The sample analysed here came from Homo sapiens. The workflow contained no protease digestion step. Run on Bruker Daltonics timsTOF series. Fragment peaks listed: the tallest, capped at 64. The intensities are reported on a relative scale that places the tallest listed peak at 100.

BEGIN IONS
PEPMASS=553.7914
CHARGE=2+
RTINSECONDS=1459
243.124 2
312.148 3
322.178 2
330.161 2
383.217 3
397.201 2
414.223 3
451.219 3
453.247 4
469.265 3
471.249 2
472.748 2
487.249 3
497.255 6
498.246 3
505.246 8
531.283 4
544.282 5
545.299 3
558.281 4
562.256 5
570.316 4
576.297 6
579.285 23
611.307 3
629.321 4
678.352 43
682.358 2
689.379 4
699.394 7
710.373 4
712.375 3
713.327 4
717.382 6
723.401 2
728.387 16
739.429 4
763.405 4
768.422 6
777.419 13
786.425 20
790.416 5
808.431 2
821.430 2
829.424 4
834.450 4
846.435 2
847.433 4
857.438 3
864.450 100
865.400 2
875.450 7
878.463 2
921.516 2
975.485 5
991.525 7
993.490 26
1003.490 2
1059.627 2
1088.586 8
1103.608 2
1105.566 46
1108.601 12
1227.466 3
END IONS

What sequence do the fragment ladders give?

The precursor at m/z 553.7914, charge 2+, has a neutral mass of 1105.568 Da.

For the y series, read from the C-terminus and start from water plus a proton (19.018):
y2 322.178: +303.160 = a gap, perhaps F + R
y3 451.219: +129.041 = E
y4 579.285: +128.066 = Q
y5 678.352: +99.067 = V
y6 777.419: +99.067 = V
y7 864.450: +87.031 = S
y8 993.490: +129.040 = E
Remainder from the last y ion to MH+: 113.09 = L/I

For the b series, read from the N-terminus and start from a proton (1.007):
b2 243.124: +242.117 = a gap, perhaps E + L/I, or N + Q
b3 330.161: +87.037 = S

Partial sequence: LESVVQE<gap 303.160>. L = Leu or Ile.

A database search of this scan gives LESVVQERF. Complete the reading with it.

303.160 Da is RF, whose residues add up to 303.170.
Calculated mass 1105.577 Da; observed 1105.568 Da.

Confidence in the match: high, 99%
Assigned peaks: b(2) at 243.124 | b(3)-18 at 312.148 | y(2) at 322.178 | b(3) at 330.161 | y(3) at 451.219 | b(8)^2 at 471.249 | y(8)^2 at 497.255 | y(4)-17 at 562.256 | y(4) at 579.285 | y(5) at 678.352 | y(6) at 777.419 | y(7)-18 at 846.435 | y(7)-17 at 847.433 | y(7) at 864.450 | y(8)-18 at 975.485 | y(8) at 993.490
Probable co-eluting peptide: ASTKGPSVFPLAPSSKS, charge 3, m/z 554.30; its peaks: y(6) at 576.297 | b(7) at 629.321 | y(7) at 689.379 | b(8) at 728.387 | y(8) at 786.425 | b(9) at 875.450